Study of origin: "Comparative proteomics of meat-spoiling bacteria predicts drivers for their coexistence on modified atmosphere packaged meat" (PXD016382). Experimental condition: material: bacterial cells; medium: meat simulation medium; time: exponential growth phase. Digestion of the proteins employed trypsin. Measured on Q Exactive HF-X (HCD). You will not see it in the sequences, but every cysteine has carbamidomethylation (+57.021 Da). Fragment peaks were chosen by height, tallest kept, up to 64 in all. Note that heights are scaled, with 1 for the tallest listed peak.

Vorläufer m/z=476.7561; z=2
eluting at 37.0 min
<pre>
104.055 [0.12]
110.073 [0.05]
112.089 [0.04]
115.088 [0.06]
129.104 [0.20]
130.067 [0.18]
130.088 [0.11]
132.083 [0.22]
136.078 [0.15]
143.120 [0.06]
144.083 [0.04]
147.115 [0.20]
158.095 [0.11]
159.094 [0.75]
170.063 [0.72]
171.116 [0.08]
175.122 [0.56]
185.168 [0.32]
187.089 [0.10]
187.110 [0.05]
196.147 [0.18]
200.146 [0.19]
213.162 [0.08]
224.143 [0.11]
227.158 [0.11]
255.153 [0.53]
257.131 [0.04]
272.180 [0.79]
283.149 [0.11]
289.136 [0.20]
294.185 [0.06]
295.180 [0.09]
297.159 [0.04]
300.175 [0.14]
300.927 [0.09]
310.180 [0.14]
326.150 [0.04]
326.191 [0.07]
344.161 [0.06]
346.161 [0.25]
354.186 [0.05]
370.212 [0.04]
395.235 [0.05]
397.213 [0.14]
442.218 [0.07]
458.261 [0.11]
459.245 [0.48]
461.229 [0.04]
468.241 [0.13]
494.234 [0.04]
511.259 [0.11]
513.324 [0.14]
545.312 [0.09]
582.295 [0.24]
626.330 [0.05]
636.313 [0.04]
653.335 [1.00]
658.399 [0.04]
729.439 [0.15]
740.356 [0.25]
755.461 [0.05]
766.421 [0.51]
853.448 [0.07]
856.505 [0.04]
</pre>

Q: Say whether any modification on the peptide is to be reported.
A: No, none.

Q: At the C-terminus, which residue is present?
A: The residue is lysine (K).

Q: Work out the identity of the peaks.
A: y6 653.335, a2 272.180, imm. W 159.094, y7 766.421, y5 582.295, y1-H2O 129.104, y1 147.115, imm. Y 136.078, y2 310.180, b2 300.175, y3 397.213, precursor-NH3++ 468.241, y4 511.259, y1-NH3 130.088, internal AANS 344.161, internal LAAN 370.212, y6-NH3 636.313, y4-NH3 494.234

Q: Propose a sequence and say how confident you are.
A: WLAANSYK
Chance of being right: 0.99

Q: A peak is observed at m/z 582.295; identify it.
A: m/z 582.295 corresponds to y5, i.e. the last 5 residues (ANSYK), charge 1+.

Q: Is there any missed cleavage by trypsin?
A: No, none.